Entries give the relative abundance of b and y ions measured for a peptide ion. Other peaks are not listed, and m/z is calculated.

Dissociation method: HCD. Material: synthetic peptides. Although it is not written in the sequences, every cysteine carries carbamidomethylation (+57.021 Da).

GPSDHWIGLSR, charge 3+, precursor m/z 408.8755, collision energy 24
155.081[160] <b2>
175.119[40] <y1>
242.114[20] <b3>
262.151[90] <y2>
273.174[10] <y5++>
340.643[30] <b6++>
366.214[10] <y6++>
375.235[70] <y3>
397.185[30] <b7++>
432.257[930] <y4>
434.743[260] <y7++>
492.257[90] <y8++>
494.199[80] <b5>
535.773[1000] <y9++>
545.341[360] <y5>
584.299[60] <y10++>
680.279[70] <b6>
731.420[230] <y6>
793.363[20] <b7>

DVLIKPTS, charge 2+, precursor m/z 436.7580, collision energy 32
106.050[50] <y1>
207.098[50] <y2>
215.103[440] <b2>
304.150[1000] <y3>
328.187[70] <b3>
329.710[20] <y6++>
432.245[560] <y4>
545.329[220] <y5>
658.413[210] <y6>

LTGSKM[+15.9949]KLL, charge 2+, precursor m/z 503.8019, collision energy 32
132.102[100] <y1>
215.139[470] <b2>
245.186[220] <y2>
359.193[40] <b4>
368.225[80] <y6++>
373.281[100] <y3>
381.713[330] <b7++>
396.736[300] <y7++>
438.255[610] <b8++>
447.260[1000] <y8++>
487.287[80] <b5>
520.316[120] <y4>
634.323[50] <b6>
648.411[80] <y5>
735.443[90] <y6>
762.418[410] <b7>
792.465[590] <y7>
875.502[80] <b8>
893.512[320] <y8>